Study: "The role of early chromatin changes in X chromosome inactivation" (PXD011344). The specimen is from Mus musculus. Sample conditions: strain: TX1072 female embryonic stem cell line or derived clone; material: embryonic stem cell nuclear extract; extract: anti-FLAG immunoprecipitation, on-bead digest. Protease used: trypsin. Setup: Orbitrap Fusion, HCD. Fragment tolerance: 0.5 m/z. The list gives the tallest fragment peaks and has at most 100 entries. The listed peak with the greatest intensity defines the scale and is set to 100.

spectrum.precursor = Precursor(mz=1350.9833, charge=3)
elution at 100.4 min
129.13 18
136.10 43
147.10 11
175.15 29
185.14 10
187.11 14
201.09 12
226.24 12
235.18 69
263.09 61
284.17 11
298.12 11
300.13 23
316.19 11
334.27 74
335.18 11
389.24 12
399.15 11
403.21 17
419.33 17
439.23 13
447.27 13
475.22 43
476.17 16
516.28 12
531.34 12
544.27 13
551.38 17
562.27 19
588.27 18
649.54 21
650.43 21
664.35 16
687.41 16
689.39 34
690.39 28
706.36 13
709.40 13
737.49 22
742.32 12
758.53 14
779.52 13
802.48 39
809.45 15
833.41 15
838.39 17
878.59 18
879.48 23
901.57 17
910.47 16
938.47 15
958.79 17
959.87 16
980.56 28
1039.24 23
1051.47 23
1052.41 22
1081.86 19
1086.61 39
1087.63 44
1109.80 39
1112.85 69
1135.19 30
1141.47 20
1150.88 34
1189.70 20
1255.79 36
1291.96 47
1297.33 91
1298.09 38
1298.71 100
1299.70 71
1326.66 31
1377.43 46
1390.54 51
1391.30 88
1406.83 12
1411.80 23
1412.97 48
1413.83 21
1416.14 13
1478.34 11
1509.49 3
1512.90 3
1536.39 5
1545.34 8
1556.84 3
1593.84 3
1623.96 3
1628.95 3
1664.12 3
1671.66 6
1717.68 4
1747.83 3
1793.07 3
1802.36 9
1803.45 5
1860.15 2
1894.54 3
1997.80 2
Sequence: YVALDFENEM[Oxidation]ATAASSSSLEKSYELPDGQVITIGNER, good, 90%
Mods: oxidation on M10
Monoisotopic mass: 4049.9052 Da
Error: +5.6 ppm
Explained intensity: 38%
Cleavages seen: 16 of 36
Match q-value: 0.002
Measured neutral mass: 4049.928 Da
Fragment matches:
136.10: imm Y
175.15: y1
235.18: a2
263.09: b2
316.19: b3-H2O
334.27: b3
419.33: a4
447.27: b4
475.22: y4
476.17: y4 M+1
544.27: b5-H2O
562.27: b5
588.27: y5
689.39: y6
706.36: y13^2+
709.40: b6
802.48: y7
838.39: b7
901.57: y8
1086.61: y10
1298.71: y12
1299.70: y12 M+1
1326.66: y25^2+
1377.43: b25^2+
1411.80: y13
1671.66: y31^2+